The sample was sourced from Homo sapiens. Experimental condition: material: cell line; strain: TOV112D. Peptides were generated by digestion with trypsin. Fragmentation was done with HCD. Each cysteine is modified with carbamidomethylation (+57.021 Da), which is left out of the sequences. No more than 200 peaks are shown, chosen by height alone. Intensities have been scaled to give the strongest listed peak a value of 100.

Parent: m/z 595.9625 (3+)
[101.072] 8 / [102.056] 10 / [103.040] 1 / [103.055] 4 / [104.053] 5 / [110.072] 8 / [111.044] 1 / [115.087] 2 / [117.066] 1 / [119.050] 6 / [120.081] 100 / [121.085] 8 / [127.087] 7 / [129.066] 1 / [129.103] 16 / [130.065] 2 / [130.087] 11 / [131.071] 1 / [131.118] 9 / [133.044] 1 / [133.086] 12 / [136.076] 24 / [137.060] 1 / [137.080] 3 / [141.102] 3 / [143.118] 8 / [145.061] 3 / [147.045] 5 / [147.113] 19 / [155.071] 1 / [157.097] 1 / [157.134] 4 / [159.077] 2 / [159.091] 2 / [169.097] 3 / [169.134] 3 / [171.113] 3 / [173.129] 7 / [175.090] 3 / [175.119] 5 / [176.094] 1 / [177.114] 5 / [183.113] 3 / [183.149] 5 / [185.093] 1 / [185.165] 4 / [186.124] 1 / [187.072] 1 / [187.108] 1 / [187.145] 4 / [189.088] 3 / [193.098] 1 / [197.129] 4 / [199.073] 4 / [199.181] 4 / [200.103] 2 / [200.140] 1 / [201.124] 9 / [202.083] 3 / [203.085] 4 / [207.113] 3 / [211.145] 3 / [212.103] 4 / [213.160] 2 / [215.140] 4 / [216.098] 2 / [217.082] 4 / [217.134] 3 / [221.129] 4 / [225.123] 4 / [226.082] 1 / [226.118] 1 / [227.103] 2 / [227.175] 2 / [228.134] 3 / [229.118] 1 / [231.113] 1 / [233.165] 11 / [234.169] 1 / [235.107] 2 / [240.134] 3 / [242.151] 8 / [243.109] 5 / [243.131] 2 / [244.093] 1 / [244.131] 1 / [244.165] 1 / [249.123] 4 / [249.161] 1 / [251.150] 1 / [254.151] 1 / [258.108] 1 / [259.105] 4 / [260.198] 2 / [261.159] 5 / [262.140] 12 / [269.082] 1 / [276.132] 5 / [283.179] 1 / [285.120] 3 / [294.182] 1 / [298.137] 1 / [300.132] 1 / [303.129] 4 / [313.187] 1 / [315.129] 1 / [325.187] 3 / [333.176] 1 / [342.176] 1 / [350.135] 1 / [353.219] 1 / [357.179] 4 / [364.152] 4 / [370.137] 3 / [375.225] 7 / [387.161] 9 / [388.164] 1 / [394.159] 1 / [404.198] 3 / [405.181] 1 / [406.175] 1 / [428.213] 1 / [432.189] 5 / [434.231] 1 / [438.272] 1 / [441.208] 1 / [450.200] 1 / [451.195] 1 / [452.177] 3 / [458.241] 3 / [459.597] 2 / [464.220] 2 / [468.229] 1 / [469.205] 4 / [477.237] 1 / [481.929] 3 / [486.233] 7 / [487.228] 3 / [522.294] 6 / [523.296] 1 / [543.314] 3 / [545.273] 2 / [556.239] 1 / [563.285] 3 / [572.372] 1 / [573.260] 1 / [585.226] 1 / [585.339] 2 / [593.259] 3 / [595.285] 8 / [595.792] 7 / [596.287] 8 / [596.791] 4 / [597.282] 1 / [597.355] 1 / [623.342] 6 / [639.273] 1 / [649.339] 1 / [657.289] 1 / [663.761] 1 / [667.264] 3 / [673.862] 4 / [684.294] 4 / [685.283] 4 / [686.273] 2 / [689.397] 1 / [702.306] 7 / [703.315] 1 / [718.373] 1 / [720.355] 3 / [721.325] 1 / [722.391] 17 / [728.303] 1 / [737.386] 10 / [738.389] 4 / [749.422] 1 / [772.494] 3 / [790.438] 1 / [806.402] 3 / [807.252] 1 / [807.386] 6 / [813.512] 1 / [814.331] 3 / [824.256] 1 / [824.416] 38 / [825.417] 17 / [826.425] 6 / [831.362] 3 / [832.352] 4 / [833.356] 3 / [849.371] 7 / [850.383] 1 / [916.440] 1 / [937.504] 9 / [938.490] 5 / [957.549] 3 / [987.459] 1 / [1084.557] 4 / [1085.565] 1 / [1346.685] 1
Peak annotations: 147.113 y1+ +K, 262.140 y2+ +D, 375.225 y3+ +L, 522.294 y4+ +F, 623.342 y5+ +T, 737.386 y6+ +N, 824.416 y7+ +S, 937.504 y8+ +I, 145.061 b2+ +SG, 259.105 b3+ +N, 387.161 b4+ +Q, 486.233 b5+ +V, 573.260 b6+ +S, 702.306 b7+ +E, 849.371 b8+ +F, 129.103 y1-H2O+, 130.087 y1-NH3+, 244.131 y2-H2O+, 720.355 y6-NH3+, 806.402 y7-H2O+, 807.386 y7-NH3+, 404.198 y7-NH3++, 370.137 b4-NH3+, 469.205 b5-NH3+, 556.239 b6-NH3+, 684.294 b7-H2O+, 685.283 b7-NH3+, 831.362 b8-H2O+, 832.352 b8-NH3+, 117.066 a2+, 231.113 a3+, 545.273 a6+, 169.097 internal-VS-H2O, 173.129 internal-IS-CO, 183.113 internal-IS-H2O, 187.108 internal-VS, 189.088 internal-SE-CO, 199.073 internal-SE-H2O, 200.140 internal-QV-CO, 201.124 internal-IS, 202.083 internal-SN, 216.098 internal-NT, 217.082 internal-SE, 221.129 internal-TF-CO, 228.134 internal-QV, 229.118 internal-LD, 233.165 internal-FI-CO, 243.109 internal-NQ, 249.123 internal-TF, 261.159 internal-FI, 285.120 internal-SNT-H2O, 300.132 internal-GNQ, 303.129 internal-SNT, 342.176 internal-NQV, 364.152 internal-SEF, 450.200 internal-SNTF, 477.237 internal-SEFI, 101.072 imm(Q), 102.056 imm(E), 120.081 imm(F), 121.085 imm(F) iso1, 234.169 internal-FI-CO iso1, 388.164 b4+ iso1, 523.296 y4+ iso1, 703.315 b7+ iso1, 738.389 y6+ iso1, 825.417 y7+ iso1, 826.425 y7+ iso2, 833.356 b8-NH3+ iso1
Assignment: SGNQVSEFISNTFLDK [99%]
Formula: C78H120N20O28
Theoretical neutral mass: 1784.8581 Da
Precursor error: +4.2 ppm
Share of listed intensity explained: 55%
Protein: 3',5'-cyclic-AMP phosphodiesterase 4D (PDE4D, Q08499)
Residues: 325-340
Precursor neutral mass: 1784.866 Da